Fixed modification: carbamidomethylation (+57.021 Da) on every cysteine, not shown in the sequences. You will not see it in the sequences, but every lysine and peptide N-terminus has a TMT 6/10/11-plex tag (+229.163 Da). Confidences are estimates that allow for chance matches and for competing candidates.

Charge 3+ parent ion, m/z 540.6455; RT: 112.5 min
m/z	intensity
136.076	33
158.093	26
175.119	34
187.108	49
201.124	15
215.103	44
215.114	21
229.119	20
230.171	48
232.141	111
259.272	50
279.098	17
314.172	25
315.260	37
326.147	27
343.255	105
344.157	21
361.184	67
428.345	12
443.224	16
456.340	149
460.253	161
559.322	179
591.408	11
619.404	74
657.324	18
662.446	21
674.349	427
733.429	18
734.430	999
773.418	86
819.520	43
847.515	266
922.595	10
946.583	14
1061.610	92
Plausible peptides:
- IIYDLVDVVEGR, high, 99%
PTMs: only the fixed ones
Chemical formula: C71[13C]4H123N16[15N]O22
Theoretical neutral mass: 1618.9133 Da
Precursor error: +0.8 ppm
Explained intensity: 96%
Cleavages seen: 11 of 11
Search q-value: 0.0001
Source protein: Septum site-determining protein MinD (minD, Q01464)
Protein positions: 56-67
Fragment ions:
136.076	33	imm Y
158.093	26	y(1)-NH3
175.119	34	y(1)
187.108	49	int VD-CO
201.124	15	int DL-CO
215.103	44	int VD
215.114	21	y(2)-NH3
229.119	20	int DL
230.171	48	tag ion
232.141	111	y(2)
259.272	50	?
279.098	17	int YD
314.172	25	int VDV
315.260	37	a(1)
326.147	27	?
343.255	105	b(1)
344.157	21	y(3)-NH3
361.184	67	y(3)
428.345	12	a(2)
443.224	16	y(4)-NH3
456.340	149	b(2)
460.253	161	y(4)
559.322	179	y(5)
591.408	11	a(3)
619.404	74	b(3)
657.324	18	y(6)-NH3
662.446	21	?
674.349	427	y(6)
733.429	18	?
734.430	999	b(4)
773.418	86	y(7)
819.520	43	a(5)
847.515	266	b(5)
922.595	10	?
946.583	14	b(6)
1061.610	92	b(7)

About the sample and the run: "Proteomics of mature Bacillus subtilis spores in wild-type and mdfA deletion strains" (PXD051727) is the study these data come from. The sample was sourced from Bacillus subtilis PY79. Sample conditions: strain: PY79; material: mature spores; extract: high pH reversed-phase peptide fraction; fraction: 4. The proteins had been digested by trypsin. These spectra were measured on Orbitrap Fusion.